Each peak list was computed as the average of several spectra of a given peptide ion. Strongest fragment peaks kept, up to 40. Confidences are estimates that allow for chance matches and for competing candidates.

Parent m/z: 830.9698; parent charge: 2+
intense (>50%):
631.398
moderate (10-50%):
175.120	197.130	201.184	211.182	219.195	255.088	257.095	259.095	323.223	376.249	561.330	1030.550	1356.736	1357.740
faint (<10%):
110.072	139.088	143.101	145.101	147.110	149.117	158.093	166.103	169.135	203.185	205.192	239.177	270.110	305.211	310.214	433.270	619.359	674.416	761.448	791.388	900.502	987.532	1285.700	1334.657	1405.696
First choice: (+304.21)-AGQLSPGDPVLFR
Conf.: almost certain, 99%
Not ruled out: n/a
Modifications: an iTRAQ 8-plex tag on the N-terminus | Molecular formula: C68[13C]7H121N20[15N]O21 | From protein: Intermembrane transport protein PqiB (pqiB, P43671) | Species: Escherichia coli | Order taken from the database: P6-D8, P9-F12
Fragment assignments: 175.12 is y1, 631.40 is y5, 900.50 is y8, 987.53 is y9, 1285.70 is y12, 376.25 is b1, 433.27 is b2, 561.33 is b3, 674.42 is b4, 761.45 is b5, 1030.55 is b8, 158.09 is y1-NH3, 169.14 is internal PV-CO, 197.13 is internal PV, 270.11 is internal PGD, 310.21 is internal PVL, 305.21 is whole tag

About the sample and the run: The sample derives from Escherichia coli. Dissociation method: HCD.